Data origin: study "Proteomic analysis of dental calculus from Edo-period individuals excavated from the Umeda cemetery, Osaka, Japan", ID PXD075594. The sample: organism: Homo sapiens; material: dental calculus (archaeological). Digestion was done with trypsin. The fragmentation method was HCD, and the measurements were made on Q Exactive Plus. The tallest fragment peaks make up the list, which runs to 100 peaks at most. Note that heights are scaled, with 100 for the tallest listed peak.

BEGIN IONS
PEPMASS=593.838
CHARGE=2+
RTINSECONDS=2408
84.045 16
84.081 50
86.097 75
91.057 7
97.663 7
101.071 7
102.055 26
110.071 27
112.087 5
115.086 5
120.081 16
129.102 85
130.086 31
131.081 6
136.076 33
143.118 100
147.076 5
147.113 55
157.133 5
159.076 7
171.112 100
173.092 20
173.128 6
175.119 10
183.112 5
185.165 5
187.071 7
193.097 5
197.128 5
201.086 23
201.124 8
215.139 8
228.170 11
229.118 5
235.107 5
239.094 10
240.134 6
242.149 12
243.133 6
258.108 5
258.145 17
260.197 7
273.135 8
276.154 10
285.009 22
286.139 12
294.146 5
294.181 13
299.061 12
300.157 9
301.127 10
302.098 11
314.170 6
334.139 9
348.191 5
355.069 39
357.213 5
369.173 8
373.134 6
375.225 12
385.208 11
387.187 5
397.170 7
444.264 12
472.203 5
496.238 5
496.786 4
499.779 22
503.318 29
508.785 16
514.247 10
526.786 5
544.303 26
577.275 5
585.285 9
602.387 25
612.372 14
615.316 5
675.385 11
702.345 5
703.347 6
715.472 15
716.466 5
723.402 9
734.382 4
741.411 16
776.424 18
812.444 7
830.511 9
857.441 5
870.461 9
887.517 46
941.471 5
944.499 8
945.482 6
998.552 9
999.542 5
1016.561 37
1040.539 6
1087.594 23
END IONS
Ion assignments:
147.113  y1+
276.154  y2+
375.225  y3+
503.318  y4+
602.387  y5+
715.472  y6+
887.517  y8+
444.264  y8++
1016.561  y9+
508.785  y9++
1087.594  y10+
544.303  y10++
171.112  b2+
300.157  b3+
472.203  b5+
585.285  b6+
812.444  b8+
129.102  y1-H2O+
130.086  y1-NH3+
258.145  y2-H2O+
357.213  y3-H2O+
998.552  y9-H2O+
999.542  y9-NH3+
499.779  y9-H2O++
143.118  a2+
159.076  EG-CO internal
173.092  AE-CO internal
187.071  EG internal
201.086  AE internal
201.124  DL-CO internal
228.170  VK internal
229.118  DL internal
258.108  AEG internal
286.139  GDL internal
302.098  EGD internal
373.134  AEGD internal
385.208  GDLV internal
84.045  imm(E-H2O)
84.081  imm(K-NH3)
86.097  imm(L/I)
102.055  imm(E)
Ranked matches:
1. VAEGDLVKVEK (confidence 50%)
2. VAEGDIVKVEK (confidence 50%)
The sequence fits with Ile and with Leu.
Neutral mass: 1185.661 Da